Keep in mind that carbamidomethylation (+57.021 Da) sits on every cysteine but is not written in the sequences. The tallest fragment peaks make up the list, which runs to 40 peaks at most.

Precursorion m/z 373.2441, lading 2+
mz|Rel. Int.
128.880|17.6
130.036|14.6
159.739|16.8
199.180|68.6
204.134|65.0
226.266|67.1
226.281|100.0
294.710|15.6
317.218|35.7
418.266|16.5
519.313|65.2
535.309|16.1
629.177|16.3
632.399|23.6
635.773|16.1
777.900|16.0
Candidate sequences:
1. LLTTLGK (99%)
Theoretical neutral mass: 744.4745 Da
Backbone bonds with an ion: 5 of 6
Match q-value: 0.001
From protein: MI domain-containing protein (CHLRE_17g696250v5, A0A2K3CNL9)
Residues: 1340-1346
Taxon: Chlamydomonas reinhardtii
Neutral mass: 744.474 Da
Order taken from the database: G6-K7
Peaks accounted for:
  204.134 y2
  317.218 y3
  418.266 y4
  519.313 y5
  632.399 y6
  199.180 a2

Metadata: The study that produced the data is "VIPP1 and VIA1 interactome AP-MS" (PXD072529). The study covers Synechocystis sp. PCC 6803 and Chlamydomonas reinhardtii. The sample: extract: co-immunoprecipitation eluate, in-gel trypsin digest. Proteolytic enzyme: trypsin. Fragmentation was carried out by HCD.